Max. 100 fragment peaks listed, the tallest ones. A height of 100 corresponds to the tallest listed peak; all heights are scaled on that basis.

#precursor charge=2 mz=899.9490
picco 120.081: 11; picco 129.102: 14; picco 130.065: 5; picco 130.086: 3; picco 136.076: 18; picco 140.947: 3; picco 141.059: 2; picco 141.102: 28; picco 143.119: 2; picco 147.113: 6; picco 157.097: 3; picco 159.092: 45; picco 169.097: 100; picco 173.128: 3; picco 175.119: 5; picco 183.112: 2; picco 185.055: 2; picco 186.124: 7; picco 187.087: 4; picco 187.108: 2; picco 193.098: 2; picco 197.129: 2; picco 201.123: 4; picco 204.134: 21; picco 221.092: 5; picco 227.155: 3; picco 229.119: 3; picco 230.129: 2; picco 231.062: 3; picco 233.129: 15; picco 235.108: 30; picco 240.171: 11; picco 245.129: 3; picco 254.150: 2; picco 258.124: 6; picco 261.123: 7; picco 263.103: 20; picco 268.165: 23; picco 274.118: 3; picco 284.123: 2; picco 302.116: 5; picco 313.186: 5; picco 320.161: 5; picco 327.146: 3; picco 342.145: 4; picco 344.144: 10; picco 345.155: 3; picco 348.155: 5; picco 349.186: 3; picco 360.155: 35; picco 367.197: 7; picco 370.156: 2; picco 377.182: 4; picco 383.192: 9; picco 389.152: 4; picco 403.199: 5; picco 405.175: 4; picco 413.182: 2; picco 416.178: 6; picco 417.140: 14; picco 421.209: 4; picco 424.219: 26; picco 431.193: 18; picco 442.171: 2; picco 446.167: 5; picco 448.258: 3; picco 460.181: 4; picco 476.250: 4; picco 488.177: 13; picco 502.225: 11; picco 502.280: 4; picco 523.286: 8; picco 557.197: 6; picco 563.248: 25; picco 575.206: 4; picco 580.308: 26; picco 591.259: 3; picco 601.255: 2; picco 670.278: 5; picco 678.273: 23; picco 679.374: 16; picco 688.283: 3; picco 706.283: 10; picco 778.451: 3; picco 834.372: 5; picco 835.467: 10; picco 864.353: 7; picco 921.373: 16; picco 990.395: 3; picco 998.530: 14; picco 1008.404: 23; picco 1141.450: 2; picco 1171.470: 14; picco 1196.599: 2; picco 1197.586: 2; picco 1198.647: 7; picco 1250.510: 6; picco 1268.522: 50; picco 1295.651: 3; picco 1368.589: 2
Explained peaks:
y1: 147.113
y2: 204.134
y3: 367.197
y4: 424.219
y5: 523.286
y6: 580.308
y7: 679.374
y8: 778.451
y9: 835.467
y10: 998.530
y12: 1198.647
b2: 229.119
b3: 344.144
b5: 601.255
y1-H2O: 129.102
y1-NH3: 130.086
y2-H2O: 186.124
y2-NH3: 187.108
y3-H2O: 349.186
b6-H2O: 670.278
a2: 201.123
int. GVVG: 313.186
int. YGV: 320.161
int. WAS-H2O: 327.146
int. WAS: 345.155
int. GVGY: 377.182
int. N(deam)DW: 417.140
int. SIYG: 421.209
int. DWAS: 460.181
int. N(deam)DWA: 488.177
imm Y: 136.076
imm W: 159.092
Top hit: IN(deam)DWASIYGVVGVGYGK
Confidence: 0.98
Formula: C84H123N19O25
Calculated mass: 1797.8938 Da
Bond coverage: 13 of 16
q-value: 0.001
Precursor neutral mass: 1797.883 Da
Stretches of unproven order: I1-N2, W4-A5, S6-I7

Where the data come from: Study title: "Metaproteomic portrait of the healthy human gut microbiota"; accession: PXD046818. Sample details: organism: human gut metagenome; material: feces; clinical group: healthy. Proteins were proteolysed with trypsin. The instrument was orbitrap, and the fragmentation method was HCD.